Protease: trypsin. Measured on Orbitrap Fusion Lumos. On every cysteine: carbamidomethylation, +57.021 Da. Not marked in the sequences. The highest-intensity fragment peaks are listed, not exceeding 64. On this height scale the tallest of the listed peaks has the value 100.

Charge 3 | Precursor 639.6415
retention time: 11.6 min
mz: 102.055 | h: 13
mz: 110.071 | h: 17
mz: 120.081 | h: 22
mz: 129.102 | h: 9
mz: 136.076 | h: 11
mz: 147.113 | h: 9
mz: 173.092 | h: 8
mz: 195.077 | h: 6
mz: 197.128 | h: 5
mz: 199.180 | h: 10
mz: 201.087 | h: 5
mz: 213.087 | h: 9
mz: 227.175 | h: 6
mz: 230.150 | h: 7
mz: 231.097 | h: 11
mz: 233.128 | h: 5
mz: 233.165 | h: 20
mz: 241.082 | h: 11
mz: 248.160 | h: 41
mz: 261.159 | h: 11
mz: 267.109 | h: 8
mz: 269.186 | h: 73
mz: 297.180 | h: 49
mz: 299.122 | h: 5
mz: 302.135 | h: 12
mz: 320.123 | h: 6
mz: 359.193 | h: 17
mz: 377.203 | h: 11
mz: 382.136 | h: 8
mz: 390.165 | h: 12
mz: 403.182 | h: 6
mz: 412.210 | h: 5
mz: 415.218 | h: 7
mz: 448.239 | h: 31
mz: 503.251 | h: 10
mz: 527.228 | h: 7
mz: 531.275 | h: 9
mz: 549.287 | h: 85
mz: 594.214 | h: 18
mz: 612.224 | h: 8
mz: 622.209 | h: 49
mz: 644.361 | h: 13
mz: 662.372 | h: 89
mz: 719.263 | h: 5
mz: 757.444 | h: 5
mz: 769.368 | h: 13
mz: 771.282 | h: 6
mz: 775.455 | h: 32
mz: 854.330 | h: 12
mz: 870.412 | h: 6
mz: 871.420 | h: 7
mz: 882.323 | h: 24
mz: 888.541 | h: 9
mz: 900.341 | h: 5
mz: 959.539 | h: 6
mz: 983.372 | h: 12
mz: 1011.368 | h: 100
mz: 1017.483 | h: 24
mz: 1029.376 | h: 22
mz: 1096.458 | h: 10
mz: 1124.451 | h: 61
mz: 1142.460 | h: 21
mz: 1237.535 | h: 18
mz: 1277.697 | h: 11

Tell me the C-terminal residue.
K = lysine.

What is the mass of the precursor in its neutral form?
1915.903 Da, calculated as (m/z − 1.00728) × 3.

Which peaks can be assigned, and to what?
147.11  y1+
248.16  y2+
377.20  y3+
448.24  y4+
549.29  y5+
662.37  y6+
775.46  y7+
888.54  y8+
1277.70  y11+
900.34  b7+
1029.38  b8+
1142.46  b9+
129.10  y1-H2O+
230.15  y2-H2O+
359.19  y3-H2O+
531.28  y5-H2O+
644.36  y6-H2O+
757.44  y7-H2O+
241.08  b2-H2O+
622.21  b5-H2O+
719.26  b6-H2O+
882.32  b7-H2O+
1011.37  b8-H2O+
1124.45  b9-H2O+
1237.54  b10-H2O+
102.06  a1+
231.10  a2+
173.09  internal-TA
199.18  internal-LL-CO
201.09  internal-AE
227.18  internal-LL
267.11  internal-EH
302.14  internal-TAE
382.14  internal-DEH
390.17  internal-PYE
403.18  internal-TAET
415.22  internal-LTAE
503.25  internal-PYEL
527.23  internal-EHPY
110.07  immonium H
136.08  immonium Y

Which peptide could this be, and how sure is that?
{"EEDEHPYELLLTAETK": "99%"}

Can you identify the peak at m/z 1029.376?
mz=1029.376; ion=b8+; description=the first 8 residues (EEDEHPYE), charge 1+

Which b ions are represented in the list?
b7, b8 and b9.

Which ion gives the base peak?
m/z 1011.368 is due to b8-H2O+, that is, the first 8 residues (EEDEHPYE), charge 1+ after loss of water.

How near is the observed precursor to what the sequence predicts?
-1.3 ppm, based on a calculated m/z of 639.6423.